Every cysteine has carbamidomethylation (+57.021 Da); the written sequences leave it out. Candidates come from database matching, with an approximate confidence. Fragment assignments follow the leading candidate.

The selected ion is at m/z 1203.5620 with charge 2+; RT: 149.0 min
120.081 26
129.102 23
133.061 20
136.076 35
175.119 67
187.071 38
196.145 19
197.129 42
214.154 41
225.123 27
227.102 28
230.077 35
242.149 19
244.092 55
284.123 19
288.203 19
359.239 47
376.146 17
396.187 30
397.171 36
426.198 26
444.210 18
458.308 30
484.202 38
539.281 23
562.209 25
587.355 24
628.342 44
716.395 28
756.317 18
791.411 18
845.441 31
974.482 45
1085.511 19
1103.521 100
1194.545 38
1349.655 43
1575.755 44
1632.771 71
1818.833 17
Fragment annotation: 120.081 [imm(F)] | 175.119 [y1] | 187.071 [internal-GE] | 214.154 [a2] | 225.123 [b2-NH3] | 227.102 [internal-PE] | 242.149 [b2] | 244.092 [internal-GEG] | 284.123 [internal-EGP] | 288.203 [y2] | 359.239 [y3] | 396.187 [b4-H2O] | 397.171 [b4-NH3] | 458.308 [y4] | 484.202 [b5-NH3] | 587.355 [y5] | 716.395 [y6] | 756.317 [b8-H2O] | 845.441 [y7] | 974.482 [y8] | 1085.511 [y9-H2O] | 1103.521 [y9] | 1194.545 [parent-H2O 2+] | 1349.655 [y11] | 1575.755 [y13] | 1632.771 [y14] | 1818.833 [y16]
Proposed sequence: QLGDSSGEGPEFVEEEEEVALR
Chance of being right: 0.99
Elemental formula: C101H156N26O42 | Error: +9.3 ppm | Matched intensity: 74% | From protein: Chromodomain-helicase-DNA-binding protein 4 (CHD4, Q14839) | Protein's organism: Homo sapiens | Stretches of unproven order: Q1-L2, G3-S6, G7-E8, P10-E11, F12-V13

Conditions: Derived from Homo sapiens. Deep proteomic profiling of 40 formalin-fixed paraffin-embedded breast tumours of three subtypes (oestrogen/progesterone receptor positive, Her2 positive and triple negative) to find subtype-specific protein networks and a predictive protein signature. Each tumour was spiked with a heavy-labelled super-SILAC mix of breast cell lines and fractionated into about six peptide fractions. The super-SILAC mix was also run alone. Recorded for this sample: material: breast tumour tissue (FFPE) spiked with super-SILAC mix. Cleaved with trypsin. Fragmentation type: HCD.